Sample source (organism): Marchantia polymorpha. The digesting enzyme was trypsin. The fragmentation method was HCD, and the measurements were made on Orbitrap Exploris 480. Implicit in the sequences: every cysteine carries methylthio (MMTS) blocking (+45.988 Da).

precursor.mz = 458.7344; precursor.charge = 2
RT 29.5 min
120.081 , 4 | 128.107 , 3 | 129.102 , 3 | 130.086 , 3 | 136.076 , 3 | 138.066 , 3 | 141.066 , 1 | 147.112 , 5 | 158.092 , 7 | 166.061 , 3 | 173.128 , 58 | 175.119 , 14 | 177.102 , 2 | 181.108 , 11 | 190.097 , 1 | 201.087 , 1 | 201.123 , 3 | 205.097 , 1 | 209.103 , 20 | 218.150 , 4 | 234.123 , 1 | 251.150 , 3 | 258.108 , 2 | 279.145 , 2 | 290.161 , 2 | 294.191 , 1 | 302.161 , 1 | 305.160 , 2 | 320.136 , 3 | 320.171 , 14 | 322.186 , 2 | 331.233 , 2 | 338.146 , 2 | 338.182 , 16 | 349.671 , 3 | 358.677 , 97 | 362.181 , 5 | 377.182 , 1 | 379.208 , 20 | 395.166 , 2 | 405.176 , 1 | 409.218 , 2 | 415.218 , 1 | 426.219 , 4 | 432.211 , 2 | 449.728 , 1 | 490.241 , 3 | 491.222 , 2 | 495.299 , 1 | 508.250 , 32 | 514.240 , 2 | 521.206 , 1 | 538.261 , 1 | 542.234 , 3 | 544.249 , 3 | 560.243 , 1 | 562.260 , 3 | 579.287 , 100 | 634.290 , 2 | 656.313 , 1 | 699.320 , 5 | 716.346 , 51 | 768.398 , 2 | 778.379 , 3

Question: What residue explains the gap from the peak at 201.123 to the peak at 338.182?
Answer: The two peaks differ by 137.059; this matches histidine (H), residue mass 137.059.

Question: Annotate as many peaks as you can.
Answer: y1 +R at 175.119, y2 +F at 322.186, y3 +G at 379.208, y4 +E at 508.250, y5 +A at 579.287, y6 +H at 716.346, y6^2 at 358.677, y7^2 +I at 415.218, b2 +SI at 201.123, b3 +H at 338.182, b4 +A at 409.218, b5 +E at 538.261, y1-NH3 at 158.092, y2-NH3 at 305.160, y3-NH3 at 362.181, y4-H2O at 490.241, y4-NH3 at 491.222, y5-NH3 at 562.260, y6-NH3 at 699.320, y6-H2O^2 at 349.671, b3-H2O at 320.171, a2 at 173.128, parent-H2O^2 at 449.728, internal GF-CO at 177.102, internal HA-CO at 181.108, internal AE at 201.087, internal GF at 205.097, internal HA at 209.103, internal IH at 251.150, internal AEG at 258.108, internal HAE-H2O at 320.136, internal HAE at 338.146, internal HAEG at 395.166, internal AEGF at 405.176, immonium F at 120.081

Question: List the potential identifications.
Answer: SIHAEGFR (0.99)

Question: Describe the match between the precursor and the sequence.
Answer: The calculated value is m/z 458.7354, and the resulting error is -2.2 ppm.